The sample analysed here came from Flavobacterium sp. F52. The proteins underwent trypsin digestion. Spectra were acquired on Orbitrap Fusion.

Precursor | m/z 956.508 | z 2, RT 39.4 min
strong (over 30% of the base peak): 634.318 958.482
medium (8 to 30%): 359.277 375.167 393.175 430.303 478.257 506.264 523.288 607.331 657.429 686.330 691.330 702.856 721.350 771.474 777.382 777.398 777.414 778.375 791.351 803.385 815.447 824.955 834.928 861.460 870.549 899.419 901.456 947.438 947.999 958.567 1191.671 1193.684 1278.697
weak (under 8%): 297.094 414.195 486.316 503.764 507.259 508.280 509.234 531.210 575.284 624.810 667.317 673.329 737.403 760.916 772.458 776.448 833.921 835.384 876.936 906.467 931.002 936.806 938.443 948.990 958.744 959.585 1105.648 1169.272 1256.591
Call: YTQLQSSFSVNNIALVK 0.99
Modifications: none; Theoretical neutral mass: 1911.0102 Da; Share of listed intensity explained: 32%; Backbone bonds with an ion: 8 of 16; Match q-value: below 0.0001
Ions assigned: 375.167 -> b3-H2O | 393.175 -> b3 | 430.303 -> y4 | 506.264 -> b4 | 634.318 -> b5 | 657.429 -> y6 | 721.350 -> b6 | 771.474 -> y7 | 791.351 -> b7-NH3 | 815.447 -> y15-H2O++ | 870.549 -> y8 | 947.999 -> precursor-NH3++ | 1191.671 -> y11 | 1278.697 -> y12